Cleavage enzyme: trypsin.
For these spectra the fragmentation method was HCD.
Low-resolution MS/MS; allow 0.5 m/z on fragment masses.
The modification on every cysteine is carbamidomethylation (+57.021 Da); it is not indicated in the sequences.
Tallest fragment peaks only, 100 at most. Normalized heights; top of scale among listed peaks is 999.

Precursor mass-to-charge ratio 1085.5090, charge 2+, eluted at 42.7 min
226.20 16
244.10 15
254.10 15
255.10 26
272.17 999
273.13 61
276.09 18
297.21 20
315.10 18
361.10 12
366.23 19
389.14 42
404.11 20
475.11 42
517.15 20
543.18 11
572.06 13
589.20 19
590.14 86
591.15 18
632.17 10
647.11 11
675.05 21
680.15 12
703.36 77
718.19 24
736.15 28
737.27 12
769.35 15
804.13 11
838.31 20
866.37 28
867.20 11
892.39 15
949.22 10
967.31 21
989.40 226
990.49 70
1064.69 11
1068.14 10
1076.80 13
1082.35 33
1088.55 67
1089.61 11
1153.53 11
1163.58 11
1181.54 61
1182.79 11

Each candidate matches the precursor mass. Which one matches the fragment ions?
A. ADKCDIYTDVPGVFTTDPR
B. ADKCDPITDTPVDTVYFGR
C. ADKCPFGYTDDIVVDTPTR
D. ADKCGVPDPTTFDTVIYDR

Result: A, ADKCDIYTDVPGVFTTDPR. Matching the b and y ions to the spectrum gives 15 for A, 3 for B, 5 for C and 3 for D.

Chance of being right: 0.99
Assignments: y2-NH3 255.10; y2 272.17; b3-H2O 297.21; b4 475.11; y5 589.20; b5 590.14; b5 13C 591.15; b6 703.36; y6-H2O 718.19; y6 736.15; y6 13C 737.27; a7 838.31; b7 866.37; b7 13C 867.20; y8 892.39; b8 967.31; y9 989.40; y9 13C 990.49; b9 1082.35; y10 1088.55; y10 13C 1089.61; b10 1181.54